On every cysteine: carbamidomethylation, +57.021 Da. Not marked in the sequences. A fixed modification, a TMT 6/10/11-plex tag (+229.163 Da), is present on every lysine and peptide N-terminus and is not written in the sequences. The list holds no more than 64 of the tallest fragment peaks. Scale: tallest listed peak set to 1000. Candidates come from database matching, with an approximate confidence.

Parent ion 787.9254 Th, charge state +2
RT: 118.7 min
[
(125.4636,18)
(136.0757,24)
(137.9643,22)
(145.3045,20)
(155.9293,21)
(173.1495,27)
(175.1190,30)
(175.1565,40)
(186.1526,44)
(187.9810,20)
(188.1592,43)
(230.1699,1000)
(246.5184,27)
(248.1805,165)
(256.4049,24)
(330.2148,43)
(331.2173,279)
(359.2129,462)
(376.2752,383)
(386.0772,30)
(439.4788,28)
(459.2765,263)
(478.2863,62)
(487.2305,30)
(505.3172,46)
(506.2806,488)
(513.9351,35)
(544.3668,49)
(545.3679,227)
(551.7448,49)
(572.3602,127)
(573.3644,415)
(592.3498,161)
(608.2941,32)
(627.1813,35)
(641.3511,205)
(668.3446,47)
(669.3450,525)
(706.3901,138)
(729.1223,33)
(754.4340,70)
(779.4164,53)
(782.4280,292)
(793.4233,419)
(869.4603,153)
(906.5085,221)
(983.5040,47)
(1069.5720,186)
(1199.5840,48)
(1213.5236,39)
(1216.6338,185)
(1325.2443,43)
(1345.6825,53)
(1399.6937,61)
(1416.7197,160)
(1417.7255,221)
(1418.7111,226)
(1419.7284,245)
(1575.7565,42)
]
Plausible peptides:
- EFYLSNSEK, almost certain, 99%
Mass error: -2.0 ppm
Matched intensity: 64%
Bonds covered: 8 of 8
From protein: Palmitoyltransferase ZDHHC20 (ZDHHC20, Q5W0Z9)
Residues: 83-91
Precursor neutral mass: 1573.836 Da
Ions assigned: 136.0757 imm. Y, 230.1699 whole tag, 331.2173 a1, 359.2129 b1, 376.2752 y1, 478.2863 a2, 505.3172 y2, 506.2806 b2, 592.3498 y3, 641.3511 a3, 669.3450 b3, 706.3901 y4, 754.4340 a4, 779.4164 parent-NH3 2+, 782.4280 b4, 793.4233 y5, 869.4603 b5, 906.5085 y6, 983.5040 b6, 1069.5720 y7, 1199.5840 b8, 1216.6338 y8

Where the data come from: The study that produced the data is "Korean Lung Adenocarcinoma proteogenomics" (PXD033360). Origin (species): Homo sapiens. Recorded for this sample: material: lung tissue; clinical group: never-smoker lung adenocarcinoma without EGFR or ALK alteration; extract: tryptic peptides, high-pH reversed-phase fraction, global proteome; fraction: 12. The protease used was trypsin. The peptide ions were fragmented by HCD; the mass spectrometer was Q Exactive.